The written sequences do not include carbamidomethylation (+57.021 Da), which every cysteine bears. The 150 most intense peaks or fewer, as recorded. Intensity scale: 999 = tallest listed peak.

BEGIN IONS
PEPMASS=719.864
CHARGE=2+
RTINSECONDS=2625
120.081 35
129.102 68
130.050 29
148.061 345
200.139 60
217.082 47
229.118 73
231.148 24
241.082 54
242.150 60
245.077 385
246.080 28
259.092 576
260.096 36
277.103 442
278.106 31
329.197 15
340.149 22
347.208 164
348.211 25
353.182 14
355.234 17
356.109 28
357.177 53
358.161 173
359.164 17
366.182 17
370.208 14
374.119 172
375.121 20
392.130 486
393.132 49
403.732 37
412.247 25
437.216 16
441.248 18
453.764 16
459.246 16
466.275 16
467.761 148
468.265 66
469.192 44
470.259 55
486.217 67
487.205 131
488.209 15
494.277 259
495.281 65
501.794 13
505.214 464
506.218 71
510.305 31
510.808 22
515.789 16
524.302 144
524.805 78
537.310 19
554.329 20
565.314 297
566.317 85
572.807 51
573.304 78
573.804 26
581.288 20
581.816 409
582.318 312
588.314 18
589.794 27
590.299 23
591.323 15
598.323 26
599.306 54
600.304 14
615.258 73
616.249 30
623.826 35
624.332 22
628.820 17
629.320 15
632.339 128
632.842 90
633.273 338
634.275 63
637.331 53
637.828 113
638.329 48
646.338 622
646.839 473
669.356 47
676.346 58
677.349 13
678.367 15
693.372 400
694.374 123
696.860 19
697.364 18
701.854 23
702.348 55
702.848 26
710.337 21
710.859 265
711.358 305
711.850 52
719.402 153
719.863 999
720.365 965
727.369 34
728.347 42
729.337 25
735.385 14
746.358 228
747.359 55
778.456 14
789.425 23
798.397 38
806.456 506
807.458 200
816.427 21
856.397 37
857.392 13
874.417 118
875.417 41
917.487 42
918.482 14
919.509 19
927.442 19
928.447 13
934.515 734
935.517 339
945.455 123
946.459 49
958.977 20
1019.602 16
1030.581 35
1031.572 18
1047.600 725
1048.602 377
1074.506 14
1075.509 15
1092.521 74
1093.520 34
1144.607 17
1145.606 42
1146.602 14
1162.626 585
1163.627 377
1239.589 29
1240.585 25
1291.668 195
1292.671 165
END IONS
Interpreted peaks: 148.06 [y1] | 277.10 [y2] | 392.13 [y3] | 505.21 [y4] | 633.27 [y5] | 746.36 [y6] | 874.42 [y7] | 945.46 [y8] | 1092.52 [y9] | 1239.59 [y10] | 200.14 [b2] | 347.21 [b3] | 494.28 [b4] | 565.31 [b5] | 693.37 [b6] | 806.46 [b7] | 403.73 [b7^2] | 934.52 [b8] | 467.76 [b8^2] | 1047.60 [b9] | 524.30 [b9^2] | 1162.63 [b10] | 581.82 [b10^2] | 1291.67 [b11] | 646.34 [b11^2] | 130.05 [y1-H2O] | 259.09 [y2-H2O] | 374.12 [y3-H2O] | 487.21 [y4-H2O] | 615.26 [y5-H2O] | 616.25 [y5-NH3] | 728.35 [y6-H2O] | 729.34 [y6-NH3] | 856.40 [y7-H2O] | 927.44 [y8-H2O] | 1074.51 [y9-H2O] | 329.20 [b3-H2O] | 676.35 [b6-NH3] | 789.43 [b7-NH3] | 917.49 [b8-NH3] | 459.25 [b8-NH3^2] | 1030.58 [b9-NH3] | 515.79 [b9-NH3^2] | 1144.61 [b10-H2O] | 1145.61 [b10-NH3] | 572.81 [b10-H2O^2] | 573.30 [b10-NH3^2] | 637.33 [b11-H2O^2] | 637.83 [b11-NH3^2] | 778.46 [a7] | 1019.60 [a9] | 710.86 [precursor-H2O^2] | 711.36 [precursor-NH3^2] | 719.86 [precursor^2] | 217.08 [DE-CO internal] | 229.12 [LD internal] | 242.15 [QL internal] | 245.08 [DE internal] | 340.15 [LDE-H2O internal] | 355.23 [LQL internal] | 357.18 [QLD internal] | 358.16 [LDE internal] | 366.18 [AFF internal] | 370.21 [QLQ internal] | 437.22 [AFFA internal] | 441.25 [AQLQ internal] | 470.26 [LQLD internal] | 486.22 [QLDE internal] | 120.08 [Imm-F] | 246.08 [DE internal+i] | 260.10 [y2-H2O+i] | 278.11 [y2+i] | 348.21 [b3+i] | 359.16 [LDE internal+i] | 375.12 [y3-H2O+i] | 393.13 [y3+i] | 468.27 [b8^2+i] | 488.21 [y4-H2O+i] | 495.28 [b4+i] | 506.22 [y4+i] | 524.81 [b9^2+i] | 566.32 [b5+i] | 573.80 [b10-NH3^2+i] | 582.32 [b10^2+i] | 634.28 [y5+i] | 638.33 [b11-NH3^2+i] | 646.84 [b11^2+i] | 677.35 [b6-NH3+i] | 694.37 [b6+i] | 720.37 [precursor^2+i] | 747.36 [y6+i] | 807.46 [b7+i] | 875.42 [y7+i] | 928.45 [y8-H2O+i] | 935.52 [b8+i] | 946.46 [y8+i] | 1048.60 [b9+i] | 1075.51 [y9-H2O+i] | 1093.52 [y9+i] | 1146.60 [b10-NH3+i] | 1163.63 [b10+i] | 1240.59 [y10+i] | 1292.67 [b11+i]
Best candidate: KAFFAQLQLDEE [almost certain]
Modified residues: none | Calculated mass: 1437.7140 Da | Intensity explained: 92% | Bond coverage: 10 of 11 | Measured neutral mass: 1437.713 Da

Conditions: Experimental condition: run type: standard. These are HCD spectra. Sample: chemically synthesised peptides.